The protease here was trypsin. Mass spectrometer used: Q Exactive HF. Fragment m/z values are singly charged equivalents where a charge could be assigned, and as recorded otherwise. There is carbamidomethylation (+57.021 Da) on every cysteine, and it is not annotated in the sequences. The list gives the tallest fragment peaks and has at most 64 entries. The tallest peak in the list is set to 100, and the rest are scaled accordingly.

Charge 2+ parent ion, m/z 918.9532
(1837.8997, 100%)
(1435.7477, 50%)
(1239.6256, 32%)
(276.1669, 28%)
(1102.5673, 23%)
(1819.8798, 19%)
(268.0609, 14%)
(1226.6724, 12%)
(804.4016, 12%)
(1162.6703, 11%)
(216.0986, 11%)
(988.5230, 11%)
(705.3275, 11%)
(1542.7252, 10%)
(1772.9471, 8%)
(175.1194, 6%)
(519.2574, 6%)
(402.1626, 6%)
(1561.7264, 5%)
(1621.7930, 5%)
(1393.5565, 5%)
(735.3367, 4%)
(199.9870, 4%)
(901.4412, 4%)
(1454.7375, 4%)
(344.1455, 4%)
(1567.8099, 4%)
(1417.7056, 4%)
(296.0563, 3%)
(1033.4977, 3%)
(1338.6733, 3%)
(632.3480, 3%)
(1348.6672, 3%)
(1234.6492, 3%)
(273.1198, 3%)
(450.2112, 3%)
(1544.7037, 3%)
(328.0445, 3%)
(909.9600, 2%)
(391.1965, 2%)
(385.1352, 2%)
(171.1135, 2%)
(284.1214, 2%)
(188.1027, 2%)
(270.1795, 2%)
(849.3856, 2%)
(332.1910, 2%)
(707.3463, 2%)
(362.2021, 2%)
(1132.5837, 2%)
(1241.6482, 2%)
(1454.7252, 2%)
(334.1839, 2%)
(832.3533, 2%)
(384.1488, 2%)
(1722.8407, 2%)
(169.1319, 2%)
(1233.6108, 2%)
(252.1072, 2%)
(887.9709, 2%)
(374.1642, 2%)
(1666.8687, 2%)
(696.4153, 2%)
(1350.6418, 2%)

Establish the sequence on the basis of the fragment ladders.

Neutral precursor mass: 1835.892 Da, from m/z 918.9532 at charge 2+.

Beginning at water plus a proton (19.018), read the y ions from the C-terminus:
y1 175.1194: +156.1016 = R
y2 276.1669: +101.0475 = T
y3 391.1965: +115.0296 = D
y4 519.2574: +128.0609 = Q
y5 705.3275: +186.0701 = W
y6 804.4016: +99.0741 = V
y8 988.5230: +184.1214 = tentatively A + L/I, order unknown
y9 1102.5673: +114.0443 = N
y10 1239.6256: +137.0583 = H
y12 1435.7477: +196.1221 = tentatively P + V, order unknown
y14 1621.7930: +186.0453 = tentatively A + D, or E + G, order unknown
y15 1722.8407: +101.0477 = T
Gap between the last y ion and the whole peptide (MH+): 114.06 = N

b ladder from the N-terminus, baseline proton = 1.007:
b2 216.0986: +215.0913 = tentatively N + T, or Q + S, order unknown
b3 273.1198: +57.0212 = G
b4 402.1626: +129.0428 = E
b? 735.3367: +333.1741 = an unassigned stretch
b? 849.3856: +114.0489 = N
b? 1033.4977: +184.1121 = tentatively A + L/I, order unknown
b? 1132.5837: +99.0860 = V

Sequence with mass gaps: NTGE{196.1221}HN{184.1121}VWQDTR.

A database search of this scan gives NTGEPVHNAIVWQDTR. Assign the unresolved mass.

Gap 196.1221 -> PV (196.121)
Gap 184.1121 -> AI (184.121)
Peptide mass: 1835.891 Da (calculated).

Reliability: 99%
Ion assignments:
m/z 1435.7477: y12
m/z 1239.6256: y10
m/z 276.1669: y2
m/z 1102.5673: y9
m/z 804.4016: y6
m/z 216.0986: b2
m/z 988.5230: y8
m/z 705.3275: y5
m/z 175.1194: y1
m/z 519.2574: y4
m/z 402.1626: b4
m/z 1561.7264: b14
m/z 1621.7930: y14
m/z 735.3367: b7
m/z 1033.4977: b10
m/z 632.3480: internal PVHNAI
m/z 273.1198: b3
m/z 1544.7037: b14-17
m/z 909.9600: precursor-18^2+
m/z 391.1965: y3
m/z 385.1352: b4-17
m/z 188.1027: a2
m/z 849.3856: b8
m/z 707.3463: a7
m/z 1132.5837: b11
m/z 832.3533: b8-17
m/z 384.1488: b4-18
m/z 1722.8407: y15
m/z 252.1072: internal HN
m/z 374.1642: y3-17